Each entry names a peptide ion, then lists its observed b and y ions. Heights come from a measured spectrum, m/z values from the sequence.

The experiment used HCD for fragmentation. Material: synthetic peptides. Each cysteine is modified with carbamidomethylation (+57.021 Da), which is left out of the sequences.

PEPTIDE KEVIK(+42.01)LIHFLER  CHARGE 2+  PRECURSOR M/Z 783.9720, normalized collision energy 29
175.119 31 y1
258.145 10 b2
357.213 27 b3
417.246 18 y3
470.297 20 b4
564.314 35 y4
605.869 11 y9²⁺
640.403 26 b5
655.403 59 y10²⁺
701.373 73 y5
719.924 35 y11²⁺
753.487 27 b6
814.457 74 y6
866.571 24 b7
927.541 86 y7
1003.630 21 b8
1097.647 100 y8
1210.731 59 y9
1309.799 31 y10
1392.825 9 b11
1438.842 23 y11

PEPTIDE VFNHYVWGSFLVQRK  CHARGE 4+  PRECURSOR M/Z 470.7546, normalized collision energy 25
147.113 2 y1
247.144 4 b2
265.674 3 y4²⁺
303.214 1 y2
322.216 5 y5²⁺
331.158 2 b5²⁺
374.214 2 y9³⁺
395.750 6 y6²⁺
431.272 11 y3
439.266 5 y7²⁺
467.777 25 y8²⁺
473.732 2 b7²⁺
498.246 3 b4
507.277 13 y12³⁺
530.341 21 y4
545.291 41 y13³⁺
560.817 40 y9²⁺
594.314 100 y14³⁺
610.351 12 y10²⁺
643.425 12 y5
661.309 10 b5
691.883 15 y11²⁺
760.412 7 y12²⁺
790.493 4 y6
877.525 2 y7
934.547 4 y8

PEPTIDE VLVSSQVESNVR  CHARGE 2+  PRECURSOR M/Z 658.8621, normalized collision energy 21
175.119 12 y1
213.160 91 b2
274.187 9 y2
312.228 43 b3
388.230 8 y3
399.260 19 b4
459.736 2 y8²⁺
475.262 22 y4
486.292 6 b5
503.252 6 y9²⁺
552.786 94 y10²⁺
604.305 51 y5
609.328 15 y11²⁺
614.351 21 b6
703.373 44 y6
713.419 23 b7
831.432 23 y7
842.462 11 b8
918.464 32 y8
1005.496 100 y9
1104.564 65 y10
1142.605 7 b11

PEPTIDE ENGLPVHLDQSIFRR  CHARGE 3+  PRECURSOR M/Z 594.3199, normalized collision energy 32
175.119 3 y1
244.093 2 b2
301.114 10 b3
403.735 6 y6²⁺
461.249 2 y7²⁺
517.791 4 y8²⁺
586.320 18 y9²⁺
635.854 6 y10²⁺
684.381 100 y11²⁺
740.923 3 y12²⁺
769.434 15 y13²⁺
806.463 5 y6
826.455 2 y14²⁺

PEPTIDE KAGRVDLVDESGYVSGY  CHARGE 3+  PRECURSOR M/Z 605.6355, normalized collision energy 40
182.081 100 y1
239.103 43 y2
314.182 4 b6²⁺
326.135 10 y3
370.724 2 b7²⁺
420.259 3 b8²⁺
477.772 13 b9²⁺
512.330 2 b5
542.293 6 b10²⁺
585.809 5 b11²⁺
614.320 15 b12²⁺
627.357 12 b6
695.852 4 b13²⁺
740.441 4 b7
839.510 10 b8
954.537 13 b9
1083.579 5 b10
1227.633 17 b12
1390.696 3 b13

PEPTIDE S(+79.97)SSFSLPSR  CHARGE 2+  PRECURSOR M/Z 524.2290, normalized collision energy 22
175.119 2 y1
255.038 17 b2
262.151 3 y2
342.070 17 b3
353.698 3 y6²⁺
359.204 100 y3
397.214 3 y7²⁺
472.288 37 y4
489.138 4 b4
559.320 93 y5
576.170 5 b5
689.254 2 b6
706.388 63 y6
793.420 19 y7

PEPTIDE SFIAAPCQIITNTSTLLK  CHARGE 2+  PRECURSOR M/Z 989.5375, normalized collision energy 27
147.113 3 y1
235.108 15 b2
260.197 3 y2
348.192 22 b3
419.229 25 b4
474.329 1 y4
490.266 20 b5
561.361 2 y5
662.408 3 y6
696.382 2 y12²⁺
744.908 80 y13²⁺
776.451 5 y7
780.427 21 y14²⁺
872.487 2 y16²⁺
875.408 1 b8
877.499 14 y8
988.492 3 b9
990.583 16 y9
1103.667 9 y10
1231.726 6 y11
1391.756 5 y12
1488.809 100 y13
1559.846 13 y14
1630.883 7 y15

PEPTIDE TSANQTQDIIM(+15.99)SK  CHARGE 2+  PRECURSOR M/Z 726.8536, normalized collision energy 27
147.113 6 y1
189.087 17 b2
234.145 32 y2
260.124 7 b3
374.167 22 b4
381.180 61 y3
494.264 46 y4
502.226 23 b5
540.274 8 y9²⁺
597.295 20 y10²⁺
603.273 8 b6
607.348 16 y5
632.814 20 y11²⁺
676.330 6 y12²⁺
722.375 38 y6
731.332 4 b7
846.359 7 b8
850.434 46 y7
951.482 100 y8
959.443 7 b9
1072.527 6 b10
1079.540 27 y9
1193.583 24 y10
1219.562 4 b11
1264.620 12 y11

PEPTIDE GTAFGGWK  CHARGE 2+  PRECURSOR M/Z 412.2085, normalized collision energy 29
147.113 13 y1
159.076 26 b2
230.114 3 b3
297.655 4 y5²⁺
333.192 11 y2
390.214 11 y3
447.235 73 y4
594.303 76 y5
665.341 100 y6

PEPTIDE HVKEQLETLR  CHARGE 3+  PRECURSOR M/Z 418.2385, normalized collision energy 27
175.119 15 y1
237.135 18 b2
247.640 5 b4²⁺
288.203 8 y2
311.669 7 b5²⁺
316.192 3 y5²⁺
365.230 3 b3
368.211 12 b6²⁺
389.251 54 y3
432.732 6 b7²⁺
483.256 4 b8²⁺
494.272 4 b4
508.790 24 y8²⁺
518.293 100 y4
539.798 1 b9²⁺
558.325 28 y9²⁺
622.331 11 b5
631.377 44 y5
735.415 2 b6
759.436 6 y6
888.479 11 y7

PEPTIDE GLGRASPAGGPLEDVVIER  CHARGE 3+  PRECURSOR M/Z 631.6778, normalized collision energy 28
171.113 2 b2
175.119 8 y1
304.162 9 y2
320.182 2 b7²⁺
355.701 4 b8²⁺
384.212 6 b9²⁺
412.722 22 b10²⁺
417.246 22 y3
455.272 1 b5
461.249 42 b11²⁺
516.314 43 y4
517.791 16 b12²⁺
535.298 60 y9²⁺
542.305 15 b6
563.809 8 y10²⁺
582.312 13 b13²⁺
592.320 1 y11²⁺
615.382 23 y5
639.826 13 b14²⁺
676.364 6 y13²⁺
689.360 7 b15²⁺
710.394 23 b8
730.409 64 y6
738.894 4 b16²⁺
767.416 23 b9
795.436 1 b17²⁺
824.437 100 b10
859.452 71 y7
861.960 5 y17²⁺
972.536 18 y8
1034.574 6 b12
1069.589 14 y9
1126.610 1 y10
1183.632 4 y11

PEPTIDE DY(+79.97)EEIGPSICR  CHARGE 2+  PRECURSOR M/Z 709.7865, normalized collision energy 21
175.119 4 y1
335.150 9 y2
359.064 9 b2
448.234 2 y3
488.106 11 b3
617.149 43 b4
632.318 21 y5
689.340 100 y6
730.233 38 b5
787.255 12 b6
802.424 17 y7
931.467 7 y8
1060.509 6 y9
1084.423 3 b9